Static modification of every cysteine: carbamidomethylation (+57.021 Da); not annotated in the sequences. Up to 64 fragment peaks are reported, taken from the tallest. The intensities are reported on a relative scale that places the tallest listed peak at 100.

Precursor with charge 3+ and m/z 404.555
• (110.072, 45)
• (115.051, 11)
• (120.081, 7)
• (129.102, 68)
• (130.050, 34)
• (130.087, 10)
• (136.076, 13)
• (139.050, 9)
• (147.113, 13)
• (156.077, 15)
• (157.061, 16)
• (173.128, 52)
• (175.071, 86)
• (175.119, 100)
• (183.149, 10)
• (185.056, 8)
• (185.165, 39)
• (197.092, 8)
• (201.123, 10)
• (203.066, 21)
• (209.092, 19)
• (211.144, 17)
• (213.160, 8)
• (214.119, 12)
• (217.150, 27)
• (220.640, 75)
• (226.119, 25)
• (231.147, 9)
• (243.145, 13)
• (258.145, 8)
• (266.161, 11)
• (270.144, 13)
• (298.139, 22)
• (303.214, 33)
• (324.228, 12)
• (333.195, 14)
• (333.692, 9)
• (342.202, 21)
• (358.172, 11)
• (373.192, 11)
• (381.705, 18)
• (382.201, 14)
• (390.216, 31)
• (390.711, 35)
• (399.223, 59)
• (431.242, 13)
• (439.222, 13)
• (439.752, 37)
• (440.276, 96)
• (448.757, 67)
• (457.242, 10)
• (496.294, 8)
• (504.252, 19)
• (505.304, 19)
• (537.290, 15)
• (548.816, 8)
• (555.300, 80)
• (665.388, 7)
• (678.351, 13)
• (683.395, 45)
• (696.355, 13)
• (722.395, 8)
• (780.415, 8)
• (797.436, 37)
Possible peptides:
* DSIVNKDHKR	firm
Modified residues: none | Molecular formula: C50H86N18O17 | Calculated mass: 1210.6418 Da | Share of listed intensity explained: 71% | Bond coverage: 9 of 9 | Observed mass: 1210.643 Da
Explained peaks: 110.072 (immonium H), 173.128 (internal SI-CO), 175.071 (a2), 175.119 (y1), 185.056 (b2-H2O), 185.165 (internal IV-CO), 201.123 (internal SI), 203.066 (b2), 213.160 (internal IV), 214.119 (internal VN), 220.640 (y3^2), 243.145 (internal NK), 266.161 (internal HK), 298.139 (b3-H2O), 303.214 (y2), 333.195 (y5-H2O^2), 333.692 (y5-NH3^2), 342.202 (y5^2), 358.172 (internal NKD), 390.216 (y6-H2O^2), 390.711 (y6-NH3^2), 399.223 (y6^2), 439.752 (y7-H2O^2), 440.276 (y3), 448.757 (y7^2), 457.242 (internal VNKD), 496.294 (y8-H2O^2), 505.304 (y8^2), 537.290 (y4-H2O), 548.816 (y9^2), 555.300 (y4), 665.388 (y5-H2O), 683.395 (y5), 780.415 (y6-NH3), 797.436 (y6)

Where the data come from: Organism of origin: Homo sapiens. MS/MS fragmentation: HCD.